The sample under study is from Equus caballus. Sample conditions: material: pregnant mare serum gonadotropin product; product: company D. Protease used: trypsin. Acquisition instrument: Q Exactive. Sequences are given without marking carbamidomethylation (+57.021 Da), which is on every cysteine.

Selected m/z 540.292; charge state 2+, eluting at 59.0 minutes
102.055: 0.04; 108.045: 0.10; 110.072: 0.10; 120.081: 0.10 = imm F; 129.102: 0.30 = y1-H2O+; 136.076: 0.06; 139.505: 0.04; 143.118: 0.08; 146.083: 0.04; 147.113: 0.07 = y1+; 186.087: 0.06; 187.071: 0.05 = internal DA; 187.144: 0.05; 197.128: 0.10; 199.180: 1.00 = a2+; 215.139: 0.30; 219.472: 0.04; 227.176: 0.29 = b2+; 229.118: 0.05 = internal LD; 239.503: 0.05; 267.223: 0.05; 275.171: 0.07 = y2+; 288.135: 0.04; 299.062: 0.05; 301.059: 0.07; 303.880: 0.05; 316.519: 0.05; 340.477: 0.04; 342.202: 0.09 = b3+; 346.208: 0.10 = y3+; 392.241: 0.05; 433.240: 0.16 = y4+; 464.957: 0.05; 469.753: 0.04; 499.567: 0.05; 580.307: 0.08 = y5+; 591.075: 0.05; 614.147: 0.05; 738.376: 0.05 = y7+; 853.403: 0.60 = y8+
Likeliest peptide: LLDASFSAQK (confidence 0.99)
Molecular formula: C48H78N12O16; Share of listed intensity explained: 64%; Cleavages seen: 7 of 9; Cleavage: one end was not made by the enzyme; Residues whose order the peaks leave open: A4-S5